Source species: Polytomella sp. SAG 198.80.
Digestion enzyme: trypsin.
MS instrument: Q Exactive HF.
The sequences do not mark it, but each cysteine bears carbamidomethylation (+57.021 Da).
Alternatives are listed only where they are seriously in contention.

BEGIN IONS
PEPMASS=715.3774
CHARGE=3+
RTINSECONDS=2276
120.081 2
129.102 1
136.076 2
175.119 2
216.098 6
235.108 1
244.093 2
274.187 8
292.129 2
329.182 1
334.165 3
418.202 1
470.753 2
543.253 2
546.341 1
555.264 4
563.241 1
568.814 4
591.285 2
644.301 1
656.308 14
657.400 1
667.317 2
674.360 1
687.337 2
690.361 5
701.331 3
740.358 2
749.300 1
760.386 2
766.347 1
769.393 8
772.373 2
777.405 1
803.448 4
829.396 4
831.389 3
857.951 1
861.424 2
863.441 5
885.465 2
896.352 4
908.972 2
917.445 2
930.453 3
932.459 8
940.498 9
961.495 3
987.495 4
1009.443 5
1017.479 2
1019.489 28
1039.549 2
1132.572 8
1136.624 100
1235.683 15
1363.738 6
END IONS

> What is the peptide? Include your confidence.
  SQLTSTYQVPVHIVAMDVR (99%)

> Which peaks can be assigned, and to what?
175.119: y1 +R
274.187: y2 +V
591.285: y5 +AMD
690.361: y6 +V
803.448: y7 +I
940.498: y8 +H
470.753: y8²⁺
1136.624: y10 +PV
568.814: y10²⁺
1235.683: y11 +V
1363.738: y12 +Q
857.951: y15²⁺ +STY
216.098: b2 +SQ
329.182: b3 +L
292.129: internal YQ
546.341: internal PVHIV
136.076: immonium Y

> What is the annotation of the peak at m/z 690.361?
It is y6 at m/z 690.361: the last 6 residues (VAMDVR), charge 1+.